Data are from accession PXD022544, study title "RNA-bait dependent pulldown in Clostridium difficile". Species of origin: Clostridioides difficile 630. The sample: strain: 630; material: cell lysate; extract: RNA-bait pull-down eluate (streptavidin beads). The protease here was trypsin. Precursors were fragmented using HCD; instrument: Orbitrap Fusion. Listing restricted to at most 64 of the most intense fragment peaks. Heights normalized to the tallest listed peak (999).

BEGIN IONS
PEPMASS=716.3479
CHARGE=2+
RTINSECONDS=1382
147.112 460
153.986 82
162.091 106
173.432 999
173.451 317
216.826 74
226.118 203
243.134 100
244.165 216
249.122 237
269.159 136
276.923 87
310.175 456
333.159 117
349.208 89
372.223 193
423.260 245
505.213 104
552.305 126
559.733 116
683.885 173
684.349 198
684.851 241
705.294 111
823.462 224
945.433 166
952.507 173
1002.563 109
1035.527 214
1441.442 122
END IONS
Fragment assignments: 147.11: y_1 +K; 310.18: y_2 +Y; 423.26: y_3 +L; 552.31: y_4 +E; 823.46: y_7 +SAI; 952.51: y_8 +E; 333.16: b_3 +M[+15.9949]GK; 505.21: b_9^2; 269.16: b_3-CH4SO; 945.43: b_9-CH4SO; 684.35: precursor-CH4SO^2; 684.85: precursor-CH4SO^2+i
Best candidate: M[+15.9949]GKM[+15.9949]ESAIELYK
Confidence: 99%
Other candidates: none
Modified residues: oxidation on M1 and oxidation on M4; Elemental formula: C61H102N14O21S2; Monoisotopic mass: 1430.6785 Da; Protein: Multiprotein-complex assembly TPR repeat-containing protein (CD630_21230, Q185R2); Residues: 31-42; Species: Clostridioides difficile; Measured neutral mass: 1430.681 Da